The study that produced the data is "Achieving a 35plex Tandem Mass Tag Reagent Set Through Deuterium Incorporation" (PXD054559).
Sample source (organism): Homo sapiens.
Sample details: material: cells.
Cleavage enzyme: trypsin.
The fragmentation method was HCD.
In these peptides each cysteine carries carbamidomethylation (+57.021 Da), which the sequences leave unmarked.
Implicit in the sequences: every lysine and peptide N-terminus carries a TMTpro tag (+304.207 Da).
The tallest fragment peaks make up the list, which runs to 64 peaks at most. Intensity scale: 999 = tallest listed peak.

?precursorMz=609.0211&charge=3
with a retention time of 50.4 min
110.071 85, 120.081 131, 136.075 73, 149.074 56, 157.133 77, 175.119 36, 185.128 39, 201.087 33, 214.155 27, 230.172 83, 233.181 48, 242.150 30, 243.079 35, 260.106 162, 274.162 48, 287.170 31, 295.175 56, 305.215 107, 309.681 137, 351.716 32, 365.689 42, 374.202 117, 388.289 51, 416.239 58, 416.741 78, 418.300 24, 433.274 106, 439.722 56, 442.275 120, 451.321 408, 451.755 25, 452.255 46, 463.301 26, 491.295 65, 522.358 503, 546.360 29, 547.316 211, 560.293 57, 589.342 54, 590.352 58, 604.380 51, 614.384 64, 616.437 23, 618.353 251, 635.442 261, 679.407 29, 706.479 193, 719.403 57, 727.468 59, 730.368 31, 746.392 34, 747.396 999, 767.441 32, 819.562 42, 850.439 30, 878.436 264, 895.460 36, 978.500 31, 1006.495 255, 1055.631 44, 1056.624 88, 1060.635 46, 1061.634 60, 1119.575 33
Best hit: QNAEMQLAIAK
How sure: 0.99
Modifications: only the fixed ones
Precursor error: -0.5 ppm
Matched intensity: 65%
Bond coverage: 10 of 10
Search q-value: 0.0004
Neutral mass: 1824.041 Da
Assignments:
110.071 85 [?], 120.081 131 [?], 136.075 73 [?], 149.074 56 [?], 157.133 77 [int LA-CO], 175.119 36 [?], 185.128 39 [int LA], 201.087 33 [int AE], 214.155 27 [int QL-CO], 230.172 83 [?], 233.181 48 [?], 242.150 30 [int QL], 243.079 35 [?], 260.106 162 [int MQ], 274.162 48 [?], 287.170 31 [?], 295.175 56 [?], 305.215 107 [intact tag], 309.681 137 [?], 351.716 32 [?], 365.689 42 [?], 374.202 117 [?], 388.289 51 [?], 416.239 58 [?], 416.741 78 [?], 418.300 24 [?], 433.274 106 [b1], 439.722 56 [?], 442.275 120 [?], 451.321 408 [y1], 451.755 25 [?], 452.255 46 [?], 463.301 26 [?], 491.295 65 [?], 522.358 503 [y2], 546.360 29 [?], 547.316 211 [b2], 560.293 57 [?], 589.342 54 [?], 590.352 58 [?], 604.380 51 [?], 614.384 64 [?], 616.437 23 [?], 618.353 251 [b3], 635.442 261 [y3], 679.407 29 [?], 706.479 193 [y4], 719.403 57 [a4], 727.468 59 [?], 730.368 31 [b4-NH3], 746.392 34 [?], 747.396 999 [b4], 767.441 32 [?], 819.562 42 [y5], 850.439 30 [a5], 878.436 264 [b5], 895.460 36 [?], 978.500 31 [a6], 1006.495 255 [b6], 1055.631 44 [?], 1056.624 88 [?], 1060.635 46 [?], 1061.634 60 [y7-NH3], 1119.575 33 [b7]